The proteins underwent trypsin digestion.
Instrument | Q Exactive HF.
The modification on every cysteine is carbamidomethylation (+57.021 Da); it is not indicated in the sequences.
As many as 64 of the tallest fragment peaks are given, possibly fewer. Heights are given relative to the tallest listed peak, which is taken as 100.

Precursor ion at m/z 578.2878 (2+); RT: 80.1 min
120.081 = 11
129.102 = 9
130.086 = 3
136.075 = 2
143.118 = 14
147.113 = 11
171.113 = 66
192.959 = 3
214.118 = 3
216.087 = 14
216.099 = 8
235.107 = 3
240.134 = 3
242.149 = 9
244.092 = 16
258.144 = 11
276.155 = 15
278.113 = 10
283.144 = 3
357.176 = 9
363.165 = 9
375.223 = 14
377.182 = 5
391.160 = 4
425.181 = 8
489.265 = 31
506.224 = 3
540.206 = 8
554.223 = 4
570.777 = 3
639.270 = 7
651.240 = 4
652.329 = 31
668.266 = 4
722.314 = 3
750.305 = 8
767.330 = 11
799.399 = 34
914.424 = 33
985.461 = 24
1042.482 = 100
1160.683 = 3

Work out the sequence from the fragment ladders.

The precursor, m/z 578.2878 with charge state 2+, has neutral mass 1154.561 Da.

With water plus a proton (19.018) as the starting point, the y ladder from the C-terminus reads:
y1 147.113: +128.095 = K
y2 276.155: +129.042 = E
y3 375.223: +99.068 = V
y4 489.265: +114.042 = N
y5 652.329: +163.064 = Y
y6 799.399: +147.070 = F
y7 914.424: +115.025 = D
y8 985.461: +71.037 = A
y9 1042.482: +57.021 = G
MH+ - last y ion: 113.09 = L/I

The b ladder begins at 1.007 (a proton) and is read from the N-terminus:
b2 171.113: +170.106 = a gap, perhaps A + V, or G + L/I
b3 242.149: +71.036 = A
b4 357.176: +115.027 = D

The peptide assignment is IGADFYNVEK, for which the calculated mass is 1154.561 Da. The masses do not tell L from I, so that choice is not read from the ladders.

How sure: confident, 99%
Assignments: 147.113 -> y1; 276.155 -> y2; 375.223 -> y3; 489.265 -> y4; 652.329 -> y5; 799.399 -> y6; 914.424 -> y7; 985.461 -> y8; 1042.482 -> y9; 171.113 -> b2; 242.149 -> b3; 357.176 -> b4; 129.102 -> y1-H2O; 130.086 -> y1-NH3; 258.144 -> y2-H2O; 143.118 -> a2; 214.118 -> internal NV; 244.092 -> internal GAD; 278.113 -> internal YN; 377.182 -> internal YNV; 391.160 -> internal GADF; 425.181 -> internal FYN; 506.224 -> internal YNVE; 540.206 -> internal DFYN; 120.081 -> immonium F; 136.075 -> immonium Y